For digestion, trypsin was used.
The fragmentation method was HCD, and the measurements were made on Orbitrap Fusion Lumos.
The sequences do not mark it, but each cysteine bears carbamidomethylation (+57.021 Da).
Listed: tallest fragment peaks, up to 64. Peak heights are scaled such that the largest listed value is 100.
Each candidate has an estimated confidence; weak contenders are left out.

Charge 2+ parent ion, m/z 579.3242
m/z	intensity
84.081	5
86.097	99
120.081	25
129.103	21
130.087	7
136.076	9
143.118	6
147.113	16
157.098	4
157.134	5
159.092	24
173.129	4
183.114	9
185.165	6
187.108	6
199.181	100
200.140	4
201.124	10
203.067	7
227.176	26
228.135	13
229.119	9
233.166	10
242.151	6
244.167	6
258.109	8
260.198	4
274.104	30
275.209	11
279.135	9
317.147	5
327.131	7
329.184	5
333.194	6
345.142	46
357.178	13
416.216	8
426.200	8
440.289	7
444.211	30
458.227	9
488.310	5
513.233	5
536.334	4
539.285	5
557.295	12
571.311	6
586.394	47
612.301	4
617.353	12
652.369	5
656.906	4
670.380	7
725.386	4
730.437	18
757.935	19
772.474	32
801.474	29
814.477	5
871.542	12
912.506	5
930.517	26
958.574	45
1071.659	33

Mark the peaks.
147.113 y_1 +K | 260.198 y_2 +I | 488.310 y_4 +DL | 617.353 y_5 +E | 730.437 y_6 +L | 801.474 y_7 +A | 930.517 y_8 +E | 228.135 b_3 +AGV | 357.178 b_4 +E | 129.103 y_1-H2O | 130.087 y_1-NH3 | 912.506 y_8-H2O | 200.140 a_3 | 329.184 a_4 | 84.081 K-NH3 immonium | 86.097 L/I immonium

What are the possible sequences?
1. AGVEALEDLIK, probability 99%

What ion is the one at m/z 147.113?
The identity of the m/z 147.113 peak is y_1: the last residue (K), charge 1+.

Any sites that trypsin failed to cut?
Missed sites: 0.

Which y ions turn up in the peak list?
y1, y2, y4, y5, y6, y7 and y8.